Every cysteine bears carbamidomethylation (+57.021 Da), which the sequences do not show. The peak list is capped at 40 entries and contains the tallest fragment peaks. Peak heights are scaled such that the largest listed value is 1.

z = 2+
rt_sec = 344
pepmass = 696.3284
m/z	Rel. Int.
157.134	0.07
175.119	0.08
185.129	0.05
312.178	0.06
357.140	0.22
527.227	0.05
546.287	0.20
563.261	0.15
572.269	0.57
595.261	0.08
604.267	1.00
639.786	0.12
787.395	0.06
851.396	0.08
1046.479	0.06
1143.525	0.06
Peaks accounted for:
mz,ion
604.27,y11 2+
572.27,y11-CH4SO 2+
357.14,PGSD internal
546.29,y4
639.79,y12 2+
595.26,y11-H2O 2+
851.40,y7
175.12,y1
157.13,a2
1046.48,y10-CH4SO
312.18,y2
1143.53,y11-CH4SO
787.40,y7-CH4SO
527.23,y9 2+
185.13,b2
Best match: IAPGSDGTM(+15.99)PHHR [0.99]
Formula: C57H90N20O19S; Error: +0.8 ppm; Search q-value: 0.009; Protein: Glycerol-3-phosphate dehydrogenase (FRAAL1569, Q0RQF1); Position in protein: 145-157; Taxon: Frankia alni

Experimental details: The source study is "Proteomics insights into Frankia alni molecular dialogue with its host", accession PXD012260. Sample from Frankia alni ACN14a. Recorded for this sample: strain: ACN14a. Proteolytic enzyme: trypsin. Data were collected on Q Exactive.